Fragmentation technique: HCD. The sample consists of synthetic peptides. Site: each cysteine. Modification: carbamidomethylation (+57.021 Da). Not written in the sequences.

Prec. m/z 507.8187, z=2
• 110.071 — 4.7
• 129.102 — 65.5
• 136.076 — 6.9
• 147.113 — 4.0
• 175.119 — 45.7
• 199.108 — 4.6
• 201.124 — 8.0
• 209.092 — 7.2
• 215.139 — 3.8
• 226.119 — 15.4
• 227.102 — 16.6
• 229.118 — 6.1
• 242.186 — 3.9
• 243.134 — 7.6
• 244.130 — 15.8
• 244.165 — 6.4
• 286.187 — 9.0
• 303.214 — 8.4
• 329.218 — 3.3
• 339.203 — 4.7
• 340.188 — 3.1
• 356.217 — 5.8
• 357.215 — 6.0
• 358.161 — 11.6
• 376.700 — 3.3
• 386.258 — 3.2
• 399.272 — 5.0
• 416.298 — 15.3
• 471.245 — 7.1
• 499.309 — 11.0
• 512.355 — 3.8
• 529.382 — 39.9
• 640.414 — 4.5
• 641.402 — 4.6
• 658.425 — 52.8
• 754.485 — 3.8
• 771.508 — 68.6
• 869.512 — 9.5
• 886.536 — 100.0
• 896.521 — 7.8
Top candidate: KDIELLKR [very strong]
PTMs: none
Chemical formula: C45H83N13O13
Theoretical neutral mass: 1013.6233 Da
Annotation:
mz,ion
175.119,y1
201.124,int(DI-CO)
215.139,int(IE-CO)
226.119,b2-H2O
227.102,b2-NH3
229.118,int(DI)
242.186,int(LK)
243.134,int(IE)
244.130,b2
286.187,y2-NH3
303.214,y2
329.218,a3
339.203,b3-H2O
340.188,b3-NH3
356.217,int(IEL)
357.215,b3
358.161,int(DIE)
386.258,y6++
399.272,y3-NH3
416.298,y3
471.245,int(DIEL)
499.309,parent-NH3++
512.355,y4-NH3
529.382,y4
640.414,y5-H2O
641.402,y5-NH3
658.425,y5
754.485,y6-NH3
771.508,y6
869.512,y7-NH3
886.536,y7